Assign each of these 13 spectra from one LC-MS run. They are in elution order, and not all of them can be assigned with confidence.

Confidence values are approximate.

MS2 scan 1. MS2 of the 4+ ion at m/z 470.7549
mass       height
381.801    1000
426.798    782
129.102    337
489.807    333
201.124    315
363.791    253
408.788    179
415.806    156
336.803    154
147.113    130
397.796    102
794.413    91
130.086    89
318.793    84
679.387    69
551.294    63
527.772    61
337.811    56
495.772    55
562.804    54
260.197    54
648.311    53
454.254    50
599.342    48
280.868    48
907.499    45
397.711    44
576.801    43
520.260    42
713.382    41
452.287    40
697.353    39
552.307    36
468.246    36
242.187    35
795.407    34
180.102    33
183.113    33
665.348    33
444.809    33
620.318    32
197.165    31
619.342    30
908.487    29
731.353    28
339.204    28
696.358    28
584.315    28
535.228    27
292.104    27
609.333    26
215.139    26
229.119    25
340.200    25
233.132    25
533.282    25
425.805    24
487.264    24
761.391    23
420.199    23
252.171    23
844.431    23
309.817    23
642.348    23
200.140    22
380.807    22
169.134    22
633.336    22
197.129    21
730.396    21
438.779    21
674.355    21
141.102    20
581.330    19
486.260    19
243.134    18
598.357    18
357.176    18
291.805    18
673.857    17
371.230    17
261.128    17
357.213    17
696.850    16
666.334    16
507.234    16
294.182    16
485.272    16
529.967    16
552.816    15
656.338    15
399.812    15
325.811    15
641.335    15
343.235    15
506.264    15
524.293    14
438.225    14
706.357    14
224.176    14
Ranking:
#1 DIKLENLM[+15.9949]LDKD[-18.0106]GHIK [weak]
#2 DLKLENLM[+15.9949]LDKD[-18.0106]GHIK [weak]
The I/L forms fit the peaks equally well.
What each peak is, assuming the first: 129.102: y1-H2O, 130.086: y1-NH3, 147.113: y1, 201.124: a2, 229.119: b2, 242.187: y2-H2O, 260.197: y2, 292.104: int D[-18.0106]GH, 339.204: b3-H2O, 340.200: y6(2+), 357.176: int LEN, 357.213: b3, 371.230: int KLE, 397.711: y7(2+), 420.199: int KD[-18.0106]GH, 452.287: b4-H2O, 454.254: y8(2+), 485.272: int KLEN, 495.772: y9-CH4SO(2+), 527.772: y9(2+), 533.282: y5-H2O, 551.294: y5, 581.330: b5-H2O, 584.315: y10(2+), 599.342: b5, 609.333: y11-CH4SO(2+), 641.335: y11(2+), 679.387: y6, 696.358: b6-NH3, 696.850: y12-H2O(2+), 713.382: b6, 794.413: y7, 907.499: y8

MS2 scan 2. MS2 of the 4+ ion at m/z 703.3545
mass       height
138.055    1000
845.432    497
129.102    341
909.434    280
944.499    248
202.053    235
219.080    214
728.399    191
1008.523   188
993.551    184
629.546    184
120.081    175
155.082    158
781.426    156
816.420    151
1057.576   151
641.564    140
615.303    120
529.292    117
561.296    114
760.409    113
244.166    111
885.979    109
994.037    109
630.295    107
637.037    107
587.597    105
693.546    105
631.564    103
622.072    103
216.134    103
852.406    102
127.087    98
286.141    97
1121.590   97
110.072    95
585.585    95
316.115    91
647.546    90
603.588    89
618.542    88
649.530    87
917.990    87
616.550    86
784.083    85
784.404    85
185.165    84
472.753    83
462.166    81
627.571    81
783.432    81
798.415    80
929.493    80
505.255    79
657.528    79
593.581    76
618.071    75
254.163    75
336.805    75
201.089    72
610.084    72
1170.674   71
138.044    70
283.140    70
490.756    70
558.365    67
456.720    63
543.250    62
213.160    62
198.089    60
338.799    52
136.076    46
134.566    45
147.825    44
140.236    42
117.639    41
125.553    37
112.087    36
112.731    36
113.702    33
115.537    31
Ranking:
#1 AM[+15.9949]QDAEVSKSDIGEVILVGGMTRM[+31.9898]PK [very weak]
#2 AM[+15.9949]QDAEVSKSDIGEVILVGGM[+31.9898]TRMPK [very weak]
Positional isomers that this scan does not fully resolve.
What each peak is, assuming the first: 112.087: Imm-R-NH3, 129.102: y1-H2O, 155.082: b2-CH4SO, 219.080: b2, 244.166: y2, 283.140: b3-CH4SO, 462.166: b4, 561.296: y10(2+), 760.409: y14(2+), 852.406: y7, 909.434: y8, 917.990: y17(2+), 1121.590: y10

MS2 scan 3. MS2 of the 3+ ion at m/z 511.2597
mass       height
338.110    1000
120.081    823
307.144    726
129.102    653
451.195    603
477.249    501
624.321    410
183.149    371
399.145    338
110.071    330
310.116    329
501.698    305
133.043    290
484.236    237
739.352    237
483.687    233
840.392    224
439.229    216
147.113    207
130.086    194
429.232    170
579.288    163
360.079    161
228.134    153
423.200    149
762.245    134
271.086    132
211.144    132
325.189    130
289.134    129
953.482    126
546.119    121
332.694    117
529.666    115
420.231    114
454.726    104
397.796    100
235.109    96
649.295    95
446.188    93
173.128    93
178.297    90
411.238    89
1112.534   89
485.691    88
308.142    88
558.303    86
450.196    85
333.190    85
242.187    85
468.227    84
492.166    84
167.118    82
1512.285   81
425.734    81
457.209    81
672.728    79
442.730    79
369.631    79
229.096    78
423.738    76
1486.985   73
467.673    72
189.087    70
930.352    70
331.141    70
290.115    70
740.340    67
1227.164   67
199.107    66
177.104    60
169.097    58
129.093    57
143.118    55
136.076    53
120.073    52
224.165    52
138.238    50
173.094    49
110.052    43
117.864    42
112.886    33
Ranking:
#1 [+27.9949]-DGHIKITDFGLC[+57.0215]K [moderate]
#2 DGHIK[+27.9949]ITDFGLC[+57.0215]K [very weak]
Positional isomers that this scan does not fully resolve.
What each peak is, assuming the first: 110.071: Imm-H, 120.081: Imm-F, 129.102: y1-H2O, 130.086: y1-NH3, 133.043: Imm-C(cam), 147.113: y1, 242.187: int IK, 289.134: y2-H2O, 290.115: y2-NH3, 307.144: y2, 310.116: a3, 331.141: int GLC[+57.0215], 338.110: b3, 420.231: y3, 423.200: a4, 451.195: b4, 454.726: b8(2+), 477.249: y4, 579.288: b5, 624.321: y5, 739.352: y6, 840.392: y7, 953.482: y8, 1112.534: b10

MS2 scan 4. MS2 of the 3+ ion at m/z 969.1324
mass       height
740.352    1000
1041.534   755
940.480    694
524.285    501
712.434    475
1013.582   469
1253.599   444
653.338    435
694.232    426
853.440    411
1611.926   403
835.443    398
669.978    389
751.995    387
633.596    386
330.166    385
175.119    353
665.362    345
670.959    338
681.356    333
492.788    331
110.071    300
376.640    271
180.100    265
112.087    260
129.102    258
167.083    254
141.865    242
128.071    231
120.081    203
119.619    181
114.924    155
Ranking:
#1 LSELLRYHTSQSGDEM[+15.9949]TSLSEYVSR with an M+1 precursor [strong]
What each peak is: 110.071: Imm-H, 112.087: Imm-R-NH3, 175.119: y1, 330.166: b3, 524.285: y4, 712.434: b6, 740.352: y6, 835.443: y7-H2O, 853.440: y7, 940.480: y8, 1041.534: y9, 1253.599: y11-CH4SO

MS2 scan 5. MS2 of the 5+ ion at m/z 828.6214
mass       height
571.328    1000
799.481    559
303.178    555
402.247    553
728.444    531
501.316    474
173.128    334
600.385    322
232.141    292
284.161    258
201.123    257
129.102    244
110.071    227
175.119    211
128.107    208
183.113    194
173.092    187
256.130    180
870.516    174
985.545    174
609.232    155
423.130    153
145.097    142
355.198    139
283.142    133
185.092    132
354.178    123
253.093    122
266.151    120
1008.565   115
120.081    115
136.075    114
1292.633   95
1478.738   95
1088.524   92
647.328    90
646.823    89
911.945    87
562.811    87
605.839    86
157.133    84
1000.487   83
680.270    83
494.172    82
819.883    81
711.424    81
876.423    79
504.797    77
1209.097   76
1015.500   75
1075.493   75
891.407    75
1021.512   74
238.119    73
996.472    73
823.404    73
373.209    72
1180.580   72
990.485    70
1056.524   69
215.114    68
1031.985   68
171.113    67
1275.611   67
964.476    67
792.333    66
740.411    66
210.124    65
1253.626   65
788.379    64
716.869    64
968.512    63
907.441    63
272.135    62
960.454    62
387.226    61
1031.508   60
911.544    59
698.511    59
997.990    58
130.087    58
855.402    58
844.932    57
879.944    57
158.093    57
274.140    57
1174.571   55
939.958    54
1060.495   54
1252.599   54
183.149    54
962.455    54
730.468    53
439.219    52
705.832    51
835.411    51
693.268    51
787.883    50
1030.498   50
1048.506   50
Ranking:
#1 VTTALGGSVLTGRTM[+15.9949]HC[+57.0215]HLDAPANAISVC[+47.9847]RDAAQVVVAGR [very weak]
What each peak is: 110.071: Imm-H, 145.097: int TA-CO, 158.093: y1-NH3, 171.113: int LG, 173.092: int TA, 173.128: a2, 175.119: y1, 183.113: b2-H2O, 201.123: b2, 215.114: y2-NH3, 232.141: y2, 256.130: int TTA-H2O, 272.135: int RD, 274.140: int TTA, 283.142: int PAN, 284.161: b3-H2O, 303.178: y3, 354.178: int APAN, 355.198: b4-H2O, 373.209: b4, 387.226: int TTAL, 402.247: y4, 423.130: int C[+47.9847]RD, 501.316: y5, 562.811: y11-NH3(2+), 571.328: y11(2+), 600.385: y6, 646.823: y12(2+), 647.328: y12(2+)+i, 711.424: y7-NH3, 728.444: y7, 799.481: y8, 870.516: y9, 879.944: b17(2+), 939.958: b18-NH3(2+), 968.512: y10-NH3, 985.545: y10, 1180.580: b34(3+), 1275.611: y12-NH3, 1292.633: y12, 1478.738: y14

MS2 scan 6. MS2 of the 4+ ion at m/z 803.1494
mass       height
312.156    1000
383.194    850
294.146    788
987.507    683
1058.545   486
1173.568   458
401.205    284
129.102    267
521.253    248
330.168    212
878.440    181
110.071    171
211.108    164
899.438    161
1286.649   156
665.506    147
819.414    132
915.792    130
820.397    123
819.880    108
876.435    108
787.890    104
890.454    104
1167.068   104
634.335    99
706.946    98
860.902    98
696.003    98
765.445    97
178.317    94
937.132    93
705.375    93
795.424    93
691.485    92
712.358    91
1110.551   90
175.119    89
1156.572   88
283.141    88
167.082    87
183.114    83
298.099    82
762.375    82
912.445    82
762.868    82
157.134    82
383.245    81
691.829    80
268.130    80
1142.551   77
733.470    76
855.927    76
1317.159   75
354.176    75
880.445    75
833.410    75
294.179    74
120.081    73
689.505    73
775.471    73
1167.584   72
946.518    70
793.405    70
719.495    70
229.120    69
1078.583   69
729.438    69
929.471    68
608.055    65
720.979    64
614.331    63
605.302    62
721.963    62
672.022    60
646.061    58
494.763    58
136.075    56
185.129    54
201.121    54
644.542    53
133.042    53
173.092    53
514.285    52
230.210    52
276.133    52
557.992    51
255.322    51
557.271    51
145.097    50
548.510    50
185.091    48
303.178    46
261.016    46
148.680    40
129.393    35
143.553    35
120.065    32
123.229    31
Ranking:
#1 [+27.9949]-VTTALGGSVLTGRTM[+15.9949]HC[+57.0215]HLDAPANAISVC[+57.0215]R [strong]
What each peak is: 110.071: Imm-H, 133.042: Imm-C(cam), 145.097: int TA-CO, 157.134: int AL-CO, 173.092: int TA, 175.119: y1, 185.129: int AL, 201.121: a2, 211.108: b2-H2O, 229.120: b2, 283.141: int PAN, 298.099: int HC[+57.0215], 312.156: b3-H2O, 330.168: b3, 354.176: int APAN, 383.194: b4-H2O, 401.205: b4, 514.285: b5, 521.253: y4, 634.335: y5, 705.375: y6, 712.358: y13(2+), 819.414: y7, 860.902: y15(2+), 890.454: y8, 899.438: y25(3+), 937.132: y26(3+), 987.507: y9, 1058.545: y10, 1173.568: y11, 1286.649: y12

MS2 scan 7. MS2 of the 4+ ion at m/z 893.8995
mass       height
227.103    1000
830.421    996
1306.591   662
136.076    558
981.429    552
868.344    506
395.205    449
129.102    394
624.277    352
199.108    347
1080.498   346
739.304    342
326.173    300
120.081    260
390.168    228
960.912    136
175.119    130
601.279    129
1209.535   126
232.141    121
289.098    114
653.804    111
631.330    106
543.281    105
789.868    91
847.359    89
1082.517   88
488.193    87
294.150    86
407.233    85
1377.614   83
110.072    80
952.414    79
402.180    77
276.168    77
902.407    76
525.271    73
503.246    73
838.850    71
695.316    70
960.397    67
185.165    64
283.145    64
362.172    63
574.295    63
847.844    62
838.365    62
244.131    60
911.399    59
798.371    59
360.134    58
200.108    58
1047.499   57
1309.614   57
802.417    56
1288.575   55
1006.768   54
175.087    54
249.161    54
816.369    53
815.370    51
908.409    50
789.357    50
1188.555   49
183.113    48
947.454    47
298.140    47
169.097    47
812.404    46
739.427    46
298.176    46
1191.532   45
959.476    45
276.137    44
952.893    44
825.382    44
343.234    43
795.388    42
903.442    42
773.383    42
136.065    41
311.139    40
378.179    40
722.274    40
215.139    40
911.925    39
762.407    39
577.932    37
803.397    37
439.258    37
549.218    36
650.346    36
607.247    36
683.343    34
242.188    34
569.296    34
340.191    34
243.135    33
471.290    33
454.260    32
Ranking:
#1 EGIKDGAT[+79.9663]M[+15.9949]KTFC[+57.0215]GTPEYLAPEVLEDNDYGR [very weak]
#2 EGIKDGATM[+15.9949]KTFC[+57.0215]GT[+79.9663]PEYLAPEVLEDNDYGR [very weak]
#3 EGIKDGATM[+15.9949]KT[+79.9663]FC[+57.0215]GTPEYLAPEVLEDNDYGR [very weak]
Positional isomers that this scan does not fully resolve.
What each peak is, assuming the first: 120.081: Imm-F, 136.076: Imm-Y, 169.097: int AP, 175.119: y1, 199.108: int TP, 215.139: int LE-CO, 227.103: int PE, 232.141: y2, 242.188: int IK, 243.135: int LE, 244.131: int KD, 276.137: int M[+15.9949]K, 298.140: int APE, 326.173: int PEV, 378.179: y3-NH3, 390.168: int PEY, 395.205: y3, 439.258: int PEVL, 525.271: b5-H2O, 543.281: b5, 607.247: y5-NH3, 624.277: y5, 653.804: y11(2+), 722.274: y6-NH3, 739.304: y6, 798.371: b15-H3PO4(2+), 838.850: b15-NH3(2+), 847.359: b15(2+), 868.344: y7, 902.407: b24(3+), 911.399: b17-H3PO4(2+), 960.397: b17(2+), 981.429: y8, 1080.498: y9, 1191.532: y10-H2O, 1209.535: y10, 1288.575: y11-H2O, 1306.591: y11, 1377.614: y12

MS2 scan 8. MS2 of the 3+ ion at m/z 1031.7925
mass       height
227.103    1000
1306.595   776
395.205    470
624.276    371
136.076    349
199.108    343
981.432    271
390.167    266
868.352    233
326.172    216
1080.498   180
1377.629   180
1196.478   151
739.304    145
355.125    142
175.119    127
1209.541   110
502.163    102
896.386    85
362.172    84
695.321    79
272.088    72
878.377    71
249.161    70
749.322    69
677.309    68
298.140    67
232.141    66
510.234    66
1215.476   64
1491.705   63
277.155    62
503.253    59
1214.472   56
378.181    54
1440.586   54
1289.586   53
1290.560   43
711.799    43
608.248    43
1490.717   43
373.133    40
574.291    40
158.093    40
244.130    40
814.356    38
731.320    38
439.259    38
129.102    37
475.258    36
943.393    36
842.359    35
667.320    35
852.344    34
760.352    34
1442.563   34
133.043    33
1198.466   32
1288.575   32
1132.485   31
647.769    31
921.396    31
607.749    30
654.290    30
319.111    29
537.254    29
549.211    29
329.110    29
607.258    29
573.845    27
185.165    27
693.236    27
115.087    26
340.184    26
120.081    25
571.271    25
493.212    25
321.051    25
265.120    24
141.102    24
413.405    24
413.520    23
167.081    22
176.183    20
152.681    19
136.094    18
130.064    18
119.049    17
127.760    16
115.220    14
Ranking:
#1 [+27.9949]-DGATM[+15.9949]KTFC[+57.0215]GTPEYLAPEVLEDNDYGR [strong]
What each peak is: 120.081: Imm-F, 133.043: Imm-C(cam), 136.076: Imm-Y, 158.093: y1-NH3, 175.119: y1, 199.108: int TP, 227.103: int PE, 232.141: y2, 249.161: int YL-CO, 272.088: b3, 277.155: int YL, 298.140: int APE, 326.172: int PEV, 355.125: b4-H2O, 373.133: b4, 378.181: y3-NH3, 390.167: int PEY, 395.205: y3, 439.259: int PEVL, 493.212: y4-NH3, 502.163: b5-H2O, 503.253: int PEYL, 510.234: y4, 537.254: int KTFC[+57.0215], 574.291: int PEYLA, 607.749: b11(2+), 608.248: b11(2+)+i, 624.276: y5, 739.304: y6, 749.322: b7, 868.352: y7, 878.377: b8-H2O, 896.386: b8, 981.432: y8, 1080.498: y9, 1196.478: b11-H2O, 1209.541: y10, 1288.575: y11-H2O, 1306.595: y11, 1377.629: y12, 1440.586: b13, 1490.717: y13

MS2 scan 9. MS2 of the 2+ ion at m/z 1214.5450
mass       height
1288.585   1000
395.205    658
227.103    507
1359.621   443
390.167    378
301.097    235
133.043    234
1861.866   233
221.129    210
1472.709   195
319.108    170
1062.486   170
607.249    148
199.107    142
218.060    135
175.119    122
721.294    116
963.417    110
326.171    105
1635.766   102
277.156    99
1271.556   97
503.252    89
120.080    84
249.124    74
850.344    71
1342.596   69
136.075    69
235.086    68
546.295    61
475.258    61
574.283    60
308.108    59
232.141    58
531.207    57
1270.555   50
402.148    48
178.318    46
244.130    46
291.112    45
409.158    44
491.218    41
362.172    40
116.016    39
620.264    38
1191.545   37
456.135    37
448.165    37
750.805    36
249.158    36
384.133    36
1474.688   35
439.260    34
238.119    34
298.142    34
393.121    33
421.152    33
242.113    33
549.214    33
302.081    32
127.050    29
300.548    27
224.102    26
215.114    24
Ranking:
#1 TFC[+57.0215]GTPEYLAPEVLED[-18.0106]NDYGR [moderate]
#2 TFC[+57.0215]GTPEYLAPEVLEDND[-18.0106]YGR [very weak]
Positional isomers that this scan does not fully resolve.
What each peak is, assuming the first: 120.080: Imm-F, 133.043: Imm-C(cam), 136.075: Imm-Y, 175.119: y1, 199.107: int TP, 215.114: y2-NH3, 218.060: int C[+57.0215]G, 221.129: a2, 227.103: int PE, 232.141: y2, 249.124: b2, 249.158: int YL-CO, 277.156: int YL, 298.142: int APE, 301.097: int C[+57.0215]GT-H2O, 308.108: int FC[+57.0215], 319.108: int C[+57.0215]GT, 326.171: int PEV, 390.167: int PEY, 395.205: y3, 409.158: b3, 439.260: int PEVL, 448.165: b4-H2O, 456.135: int ED[-18.0106]ND, 491.218: int TPEY, 503.252: int PEYL, 549.214: b5-H2O, 607.249: y5-NH3, 721.294: y6, 850.344: y7, 963.417: y8, 1062.486: y9, 1191.545: y10, 1270.555: y11-H2O, 1271.556: y11-NH3, 1288.585: y11, 1342.596: y12-NH3, 1359.621: y12, 1472.709: y13, 1635.766: y14, 1861.866: y16

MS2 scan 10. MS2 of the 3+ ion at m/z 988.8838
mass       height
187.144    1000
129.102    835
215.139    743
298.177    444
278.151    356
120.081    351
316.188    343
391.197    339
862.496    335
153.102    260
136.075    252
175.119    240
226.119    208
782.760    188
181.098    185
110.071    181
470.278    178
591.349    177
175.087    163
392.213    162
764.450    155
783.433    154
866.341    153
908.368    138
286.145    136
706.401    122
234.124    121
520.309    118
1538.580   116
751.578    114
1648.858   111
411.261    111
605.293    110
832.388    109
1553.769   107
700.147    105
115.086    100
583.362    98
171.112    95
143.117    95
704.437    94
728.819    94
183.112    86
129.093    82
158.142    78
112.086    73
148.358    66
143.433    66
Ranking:
#1 TLTIVDTGIGM[+15.9949]TKADLINNLGTIAKSGTK with an M+2 precursor [weak]
#2 TLTLVDTGIGM[+15.9949]TKADLINNLGTIAKSGTK with an M+2 precursor [weak]
The I/L forms fit the peaks equally well.
What each peak is, assuming the first: 129.102: y1-H2O, 187.144: a2, 215.139: b2, 298.177: b3-H2O, 316.188: b3, 392.213: y4, 411.261: b4-H2O, 520.309: y5, 591.349: y6, 704.437: y7, 783.433: b8-H2O, 862.496: y9

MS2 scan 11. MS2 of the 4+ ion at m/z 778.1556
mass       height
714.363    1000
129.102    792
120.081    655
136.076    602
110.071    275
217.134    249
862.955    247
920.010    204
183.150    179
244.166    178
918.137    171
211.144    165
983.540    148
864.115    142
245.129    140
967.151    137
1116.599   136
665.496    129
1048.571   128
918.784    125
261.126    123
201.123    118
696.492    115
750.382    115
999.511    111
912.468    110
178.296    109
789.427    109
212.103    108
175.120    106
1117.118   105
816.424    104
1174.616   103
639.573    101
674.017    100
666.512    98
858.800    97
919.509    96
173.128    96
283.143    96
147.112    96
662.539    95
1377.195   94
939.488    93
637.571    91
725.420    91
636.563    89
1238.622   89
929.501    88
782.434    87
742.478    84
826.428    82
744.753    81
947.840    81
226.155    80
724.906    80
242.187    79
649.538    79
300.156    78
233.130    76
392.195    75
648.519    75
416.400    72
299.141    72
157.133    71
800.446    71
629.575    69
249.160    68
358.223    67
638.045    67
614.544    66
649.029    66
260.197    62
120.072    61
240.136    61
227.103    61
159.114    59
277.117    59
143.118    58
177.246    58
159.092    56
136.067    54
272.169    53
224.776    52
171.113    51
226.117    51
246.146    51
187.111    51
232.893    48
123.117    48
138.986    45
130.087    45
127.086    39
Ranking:
#1 LPFYNQDHEKLFELILM[+31.9898]EEIRFPR [very weak]
What each peak is: 110.071: Imm-H, 120.081: Imm-F, 136.076: Imm-Y, 175.120: y1, 183.150: a2, 211.144: b2, 272.169: y2, 724.906: y11(2+), 789.427: y12(2+), 800.446: y6-NH3, 862.955: y13(2+), 918.137: y21(3+), 919.509: y14(2+), 920.010: y14(2+)+i, 929.501: y7-NH3, 967.151: y22(3+), 983.540: y15(2+), 999.511: y23(3+), 1116.599: y17(2+)

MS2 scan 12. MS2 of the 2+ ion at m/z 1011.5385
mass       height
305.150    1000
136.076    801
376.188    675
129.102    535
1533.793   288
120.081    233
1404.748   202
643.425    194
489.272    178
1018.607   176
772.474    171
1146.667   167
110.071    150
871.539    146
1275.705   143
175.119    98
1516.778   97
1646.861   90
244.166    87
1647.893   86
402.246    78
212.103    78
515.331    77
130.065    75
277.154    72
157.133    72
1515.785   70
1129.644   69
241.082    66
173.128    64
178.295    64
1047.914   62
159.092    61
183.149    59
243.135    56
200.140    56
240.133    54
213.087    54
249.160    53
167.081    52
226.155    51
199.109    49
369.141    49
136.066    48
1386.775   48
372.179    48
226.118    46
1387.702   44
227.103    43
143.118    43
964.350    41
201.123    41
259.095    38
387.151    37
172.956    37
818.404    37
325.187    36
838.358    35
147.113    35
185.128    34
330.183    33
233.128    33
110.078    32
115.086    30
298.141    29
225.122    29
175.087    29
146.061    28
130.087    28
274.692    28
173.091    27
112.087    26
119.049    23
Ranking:
#1 [+27.9949]-IYAIEEEQFVEKLNLR [strong]
What each peak is: 112.087: Imm-R-NH3, 120.081: Imm-F, 136.076: Imm-Y, 157.133: int AI-CO, 175.119: y1, 185.128: int AI, 225.122: int IE-H2O, 241.082: int EE-H2O, 243.135: int IE, 259.095: int EE, 277.154: a2, 305.150: b2, 369.141: int EEQ-H2O, 372.179: int IEE, 376.188: b3, 387.151: int EEQ, 402.246: y3, 489.272: b4, 515.331: y4, 643.425: y5, 772.474: y6, 871.539: y7, 1018.607: y8, 1129.644: y9-NH3, 1146.667: y9, 1275.705: y10, 1404.748: y11, 1515.785: y12-H2O, 1516.778: y12-NH3, 1533.793: y12

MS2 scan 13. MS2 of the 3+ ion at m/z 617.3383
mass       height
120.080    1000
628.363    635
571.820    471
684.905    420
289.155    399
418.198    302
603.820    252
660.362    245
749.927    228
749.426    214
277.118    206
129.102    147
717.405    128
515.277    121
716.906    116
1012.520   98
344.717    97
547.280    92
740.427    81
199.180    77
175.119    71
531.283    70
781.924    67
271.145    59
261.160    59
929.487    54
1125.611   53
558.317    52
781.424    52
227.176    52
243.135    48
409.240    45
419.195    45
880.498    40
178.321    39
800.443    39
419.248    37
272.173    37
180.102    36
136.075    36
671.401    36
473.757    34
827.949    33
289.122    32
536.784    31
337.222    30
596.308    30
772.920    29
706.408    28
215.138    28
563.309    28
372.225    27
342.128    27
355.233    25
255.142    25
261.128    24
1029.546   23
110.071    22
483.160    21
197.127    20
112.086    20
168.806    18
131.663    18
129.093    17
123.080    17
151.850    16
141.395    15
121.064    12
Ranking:
#1 [+27.9949]-LFELILM[+15.9949]EEIRFPR [strong]
What each peak is: 112.086: Imm-R-NH3, 120.080: Imm-F, 175.119: y1, 199.180: int LI-CO, 215.138: int EL-CO, 227.176: int LI, 243.135: int EL, 255.142: y2-NH3, 261.128: int LM[+15.9949], 261.160: a2, 271.145: b2-H2O, 272.173: y2, 277.118: int FE, 289.155: b2, 344.717: y5(2+), 409.240: y6(2+), 418.198: b3, 473.757: y7(2+), 515.277: y8-CH4SO(2+), 531.283: b4, 547.280: y8(2+), 558.317: y4-NH3, 571.820: y9-CH4SO(2+), 603.820: y9(2+), 628.363: y10-CH4SO(2+), 660.362: y10(2+), 671.401: y5-NH3, 684.905: y11-CH4SO(2+), 716.906: y11(2+), 717.405: y11(2+)+i, 749.426: y12-CH4SO(2+), 749.927: y12-CH4SO(2+)+i, 772.920: y12-NH3(2+), 781.424: y12(2+), 781.924: y12(2+)+i, 800.443: y6-NH3, 929.487: y7-NH3, 1029.546: y8-CH4SO

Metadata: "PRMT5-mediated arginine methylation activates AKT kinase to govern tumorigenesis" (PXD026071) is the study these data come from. The biological material was derived from Homo sapiens. Sample details: strain: HEK293T; material: cells; genotype: HA-AKT1 overexpression; time: 48 h post transfection; extract: HA immunoprecipitation, AKT1 gel band. Peptides were generated by digestion with trypsin. Instrument = Orbitrap Fusion Lumos; fragmentation = HCD.